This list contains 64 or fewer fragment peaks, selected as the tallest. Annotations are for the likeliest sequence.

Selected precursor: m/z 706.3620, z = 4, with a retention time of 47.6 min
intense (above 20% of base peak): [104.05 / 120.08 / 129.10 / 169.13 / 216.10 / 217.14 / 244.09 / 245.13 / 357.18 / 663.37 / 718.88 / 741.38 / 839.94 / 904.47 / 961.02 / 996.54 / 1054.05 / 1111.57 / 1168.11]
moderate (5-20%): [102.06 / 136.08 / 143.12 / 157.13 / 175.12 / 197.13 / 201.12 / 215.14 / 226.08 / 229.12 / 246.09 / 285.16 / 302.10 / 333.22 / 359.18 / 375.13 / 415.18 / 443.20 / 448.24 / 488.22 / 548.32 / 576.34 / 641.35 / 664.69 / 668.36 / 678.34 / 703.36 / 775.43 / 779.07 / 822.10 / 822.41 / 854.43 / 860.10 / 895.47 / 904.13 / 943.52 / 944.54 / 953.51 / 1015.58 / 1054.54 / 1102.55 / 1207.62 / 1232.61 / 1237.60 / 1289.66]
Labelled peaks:
333.22  y3 +VSK
448.24  y4 +D
576.34  y5 +K
663.37  y6 +S
1207.62  y11
668.36  y12++ +K
718.88  y13++ +T
775.43  y14++ +I
839.94  y15++ +E
904.47  y16++ +E
961.02  y17++ +I
996.54  y18++ +A
664.69  y18+++
1054.05  y19++ +D
1111.57  y20++ +D
741.38  y20+++
1168.11  y21++ +I
779.07  y21+++
1232.61  y22++ +E
822.10  y22+++
1289.66  y23++ +N
860.10  y23+++
245.13  b2 +IM
359.18  b3 +N
488.22  b4 +E
129.10  y1-H2O
895.47  y16-H2O++
1102.55  y20-H2O++
217.14  a2
197.13  internal IT-H2O
201.12  internal IS
215.14  internal IT
216.10  internal NE-CO
226.08  internal NE-H2O
229.12  internal ID
244.09  internal NE
246.09  internal MN
302.10  internal DDA
375.13  internal MNE
415.18  internal IDDA
102.06  immonium E
104.05  immonium M
Suggested sequence: IMNEIDDAIEEITKSSEQISKDVSK
P(correct): 99%
Mass error: +10.1 ppm
Matched intensity: 75%
Cleavages seen: 17 of 24
Protein match: Methyl-accepting chemotaxis protein (MCP) (MMP0929, Q6LYQ9)
Position in protein: 451-475
Protein's organism: Methanococcus maripaludis
Measured neutral mass: 2821.419 Da
Order taken from the database: I1-M2, S15-I19, V23-K25

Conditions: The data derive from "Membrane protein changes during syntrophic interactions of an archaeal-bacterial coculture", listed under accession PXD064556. The study's record names Nitratidesulfovibrio vulgaris str. Hildenborough and Methanococcus maripaludis S2. Recorded for this sample: material: whole cells; medium: CCMA medium, anaerobic, 37 °C; time: stationary phase. Proteins were subjected to digestion with trypsin. The spectra come from Orbitrap Exploris 480, and fragmentation was by HCD.